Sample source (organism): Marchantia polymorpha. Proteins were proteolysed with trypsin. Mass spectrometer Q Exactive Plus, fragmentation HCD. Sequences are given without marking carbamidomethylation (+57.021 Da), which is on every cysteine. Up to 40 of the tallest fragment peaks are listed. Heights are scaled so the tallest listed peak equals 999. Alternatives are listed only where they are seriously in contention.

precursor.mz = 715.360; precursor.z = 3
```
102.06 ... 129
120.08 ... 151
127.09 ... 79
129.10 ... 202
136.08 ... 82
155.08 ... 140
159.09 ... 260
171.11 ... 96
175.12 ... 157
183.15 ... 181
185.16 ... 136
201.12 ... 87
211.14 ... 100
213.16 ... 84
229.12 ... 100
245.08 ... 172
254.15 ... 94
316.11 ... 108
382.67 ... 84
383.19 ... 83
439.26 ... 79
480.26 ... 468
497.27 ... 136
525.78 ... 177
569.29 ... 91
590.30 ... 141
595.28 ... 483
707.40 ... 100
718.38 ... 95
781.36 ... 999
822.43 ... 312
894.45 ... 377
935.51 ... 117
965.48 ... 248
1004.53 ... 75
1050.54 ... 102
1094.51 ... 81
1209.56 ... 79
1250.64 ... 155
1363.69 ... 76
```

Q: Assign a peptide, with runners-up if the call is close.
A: GPVKDPLDLDEALWDGTFR [secure, 99%]

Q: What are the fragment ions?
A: 102.06 is E immonium; 120.08 is F immonium; 127.09 is a2; 155.08 is b2; 159.09 is W immonium; 175.12 is y1; 183.15 is int PL-CO; 201.12 is int LD-CO; 211.14 is int PL; 229.12 is int LD; 245.08 is int DE; 254.15 is b3; 316.11 is int DEA; 382.67 is y6-NH3++; 439.26 is int PLDL; 480.26 is y4; 497.27 is b5; 525.78 is b10++; 590.30 is b11++; 595.28 is y5; 707.40 is b7; 781.36 is y6; 822.43 is b8; 894.45 is y7; 935.51 is b9; 965.48 is y8; 1050.54 is b10; 1094.51 is y9; 1209.56 is y10; 1250.64 is b12; 1363.69 is b13

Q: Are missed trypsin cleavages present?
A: 1 skipped, after K4.

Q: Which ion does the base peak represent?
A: Peak at m/z 781.36, assigned y6: the last 6 residues (WDGTFR), charge 1+.